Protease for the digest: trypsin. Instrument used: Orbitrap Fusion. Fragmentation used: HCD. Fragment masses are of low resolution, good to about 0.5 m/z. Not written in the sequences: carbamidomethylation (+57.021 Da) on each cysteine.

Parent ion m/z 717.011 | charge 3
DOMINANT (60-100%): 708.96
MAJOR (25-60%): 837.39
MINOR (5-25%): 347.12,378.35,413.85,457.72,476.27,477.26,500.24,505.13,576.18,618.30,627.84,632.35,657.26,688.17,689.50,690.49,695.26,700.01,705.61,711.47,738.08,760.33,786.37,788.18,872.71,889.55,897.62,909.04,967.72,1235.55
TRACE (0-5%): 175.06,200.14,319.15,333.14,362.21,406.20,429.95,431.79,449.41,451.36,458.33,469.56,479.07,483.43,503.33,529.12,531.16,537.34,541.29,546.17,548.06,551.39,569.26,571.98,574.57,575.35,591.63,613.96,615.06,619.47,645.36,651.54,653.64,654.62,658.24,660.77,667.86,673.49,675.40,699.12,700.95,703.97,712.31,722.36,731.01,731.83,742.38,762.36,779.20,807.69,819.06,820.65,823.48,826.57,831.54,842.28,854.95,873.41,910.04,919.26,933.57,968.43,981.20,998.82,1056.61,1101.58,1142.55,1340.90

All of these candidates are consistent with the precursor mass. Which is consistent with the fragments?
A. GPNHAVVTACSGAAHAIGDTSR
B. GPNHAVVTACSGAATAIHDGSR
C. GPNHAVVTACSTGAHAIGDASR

Answer: C, GPNHAVVTACSTGAHAIGDASR. b and y ions with a match: 15 for A, 16 for B and 22 for C.

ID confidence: near certain
Interpreted peaks:
  175.06 y1
  333.14 y3
  406.20 b4
  505.13 y5
  576.18 b6
  618.30 y6
  619.47 y6 13C
  627.84 y19+++
  675.40 b7
  689.50 y7
  738.08 y15++
  837.39 y17++
  872.71 y18++
  909.04 b19++
  1142.55 y12